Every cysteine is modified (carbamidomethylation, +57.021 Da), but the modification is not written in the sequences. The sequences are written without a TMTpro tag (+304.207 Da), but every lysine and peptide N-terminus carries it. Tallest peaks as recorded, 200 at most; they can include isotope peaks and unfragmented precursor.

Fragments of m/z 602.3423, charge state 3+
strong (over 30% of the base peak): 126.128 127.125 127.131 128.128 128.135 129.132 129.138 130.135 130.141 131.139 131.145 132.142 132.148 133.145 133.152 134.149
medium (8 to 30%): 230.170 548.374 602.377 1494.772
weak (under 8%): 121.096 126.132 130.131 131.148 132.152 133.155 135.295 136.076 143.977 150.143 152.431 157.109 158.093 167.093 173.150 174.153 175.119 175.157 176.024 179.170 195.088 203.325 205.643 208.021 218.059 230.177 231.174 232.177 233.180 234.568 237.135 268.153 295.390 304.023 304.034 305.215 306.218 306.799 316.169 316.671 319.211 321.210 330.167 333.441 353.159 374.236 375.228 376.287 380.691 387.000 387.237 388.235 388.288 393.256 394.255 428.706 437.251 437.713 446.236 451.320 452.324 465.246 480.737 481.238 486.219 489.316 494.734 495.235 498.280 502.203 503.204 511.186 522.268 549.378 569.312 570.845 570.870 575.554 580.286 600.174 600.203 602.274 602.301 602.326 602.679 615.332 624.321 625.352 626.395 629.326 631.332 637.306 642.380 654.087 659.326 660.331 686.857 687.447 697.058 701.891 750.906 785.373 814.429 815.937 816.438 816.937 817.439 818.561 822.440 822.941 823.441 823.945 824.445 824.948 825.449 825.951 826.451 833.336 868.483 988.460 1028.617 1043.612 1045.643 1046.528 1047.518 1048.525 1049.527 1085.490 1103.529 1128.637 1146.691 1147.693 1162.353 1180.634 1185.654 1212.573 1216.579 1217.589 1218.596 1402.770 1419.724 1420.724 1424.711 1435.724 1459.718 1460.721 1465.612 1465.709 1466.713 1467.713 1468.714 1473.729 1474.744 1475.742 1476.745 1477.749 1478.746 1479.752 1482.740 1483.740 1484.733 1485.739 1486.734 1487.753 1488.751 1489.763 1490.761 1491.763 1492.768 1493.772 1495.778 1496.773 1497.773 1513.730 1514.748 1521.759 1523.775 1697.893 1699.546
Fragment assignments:
- 126.128: reporter
- 126.132: reporter
- 127.125: reporter
- 127.131: reporter
- 128.128: reporter
- 128.135: reporter
- 129.132: reporter
- 129.138: reporter
- 130.131: reporter
- 130.135: reporter
- 130.141: reporter
- 131.139: reporter
- 131.145: reporter
- 131.148: reporter
- 132.142: reporter
- 132.148: reporter
- 132.152: reporter
- 133.145: reporter
- 133.152: reporter
- 133.155: reporter
- 134.149: reporter
- 305.215: whole tag
- 306.218: whole tag M+1
- 330.167: b3^2+
- 353.159: internal-HTN
- 380.691: b4^2+
- 428.706: b5-H2O^2+
- 437.251: a1
- 437.713: b5^2+
- 451.320: y1
- 452.324: y1 M+1
- 465.246: b1
- 486.219: b6-NH3^2+
- 494.734: b6^2+
- 495.235: b6^2+ M+1
- 498.280: internal-NNLR
- 522.268: b2
- 548.374: y2
- 549.378: y2 M+1
- 629.326: b8^2+
- 631.332: a3
- 642.380: y8^2+
- 659.326: b3
- 660.331: b3 M+1
- 687.447: y3-NH3
- 988.460: b6
- 1028.617: y6-NH3
- 1045.643: y6
- 1146.691: y7
- 1147.693: y7 M+1
Leading candidate: CGHTNNLRPK
Match probability: 0.99
Other possibilities: nothing close
Mods: only the fixed ones
Chemical formula: C64[13C]14H131N21[15N]4O21S
Error: +1.5 ppm
Bond coverage: 8 of 9
Protein: Ubiquitin-ribosomal protein eL40 fusion protein (Uba52, P62986)
Residues: 115-124
Organism: Rattus norvegicus
Observed mass: 1804.005 Da
Stretches of unproven order: L7-R8

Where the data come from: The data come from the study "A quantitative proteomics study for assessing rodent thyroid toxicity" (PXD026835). organism=Rattus norvegicus. Tissue lysed in RIPA buffer with inhibitors; SP3 digestion with trypsin; TMTpro 16-plex labelling; two fractions; nano-LC (UltiMate 3000, NanoMate ESI) on Q Exactive HF, top-15 data-dependent acquisition. Conditions of this sample: strain: Wistar (RjHan:WI), male; material: liver; fraction: 1. The proteins had been digested by trypsin. The measurements used Q Exactive HF as the mass spectrometer and HCD for fragmentation.